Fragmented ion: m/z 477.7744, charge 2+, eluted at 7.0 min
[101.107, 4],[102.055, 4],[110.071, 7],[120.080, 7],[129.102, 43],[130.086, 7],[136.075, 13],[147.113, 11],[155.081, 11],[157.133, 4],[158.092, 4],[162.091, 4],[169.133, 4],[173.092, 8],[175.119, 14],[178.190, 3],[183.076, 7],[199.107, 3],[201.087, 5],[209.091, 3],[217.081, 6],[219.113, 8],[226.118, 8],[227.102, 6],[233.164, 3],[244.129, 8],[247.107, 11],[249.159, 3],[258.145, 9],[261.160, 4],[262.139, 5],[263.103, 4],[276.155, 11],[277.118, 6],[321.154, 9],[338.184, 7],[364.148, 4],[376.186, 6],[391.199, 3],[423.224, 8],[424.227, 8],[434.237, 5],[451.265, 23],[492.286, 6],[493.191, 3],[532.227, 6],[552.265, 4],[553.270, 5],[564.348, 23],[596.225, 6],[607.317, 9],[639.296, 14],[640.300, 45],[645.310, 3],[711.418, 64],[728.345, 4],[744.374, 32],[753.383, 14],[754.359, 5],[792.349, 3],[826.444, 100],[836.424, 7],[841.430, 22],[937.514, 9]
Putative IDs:
* KDFIIYR	0.99
Formula: C46H71N11O11
Precursor mass error: +0.8 ppm
Explained intensity: 44%
Bond coverage: 6 of 6
Neutral mass: 953.534 Da
Order not fixed by the main ion series: none
What each peak is: a1 = 101.107; imm. F = 120.080; imm. Y = 136.075; y1-NH3 = 158.092; y1 = 175.119; b2-H2O = 226.118; b2-NH3 = 227.102; FI-CO internal = 233.164; b2 = 244.129; FI internal = 261.160; DF internal = 263.103; y2-NH3 = 321.154; y2 = 338.184; DFI internal = 376.186; b3 = 391.199; y3-NH3 = 434.237; y3 = 451.265; y4 = 564.348; y5 = 711.418; y6 = 826.444

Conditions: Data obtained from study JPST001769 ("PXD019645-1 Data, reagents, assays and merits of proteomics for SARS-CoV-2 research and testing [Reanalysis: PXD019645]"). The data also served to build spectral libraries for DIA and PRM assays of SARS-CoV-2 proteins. Digestion: trypsin. MS/MS acquired on Orbitrap Fusion Lumos.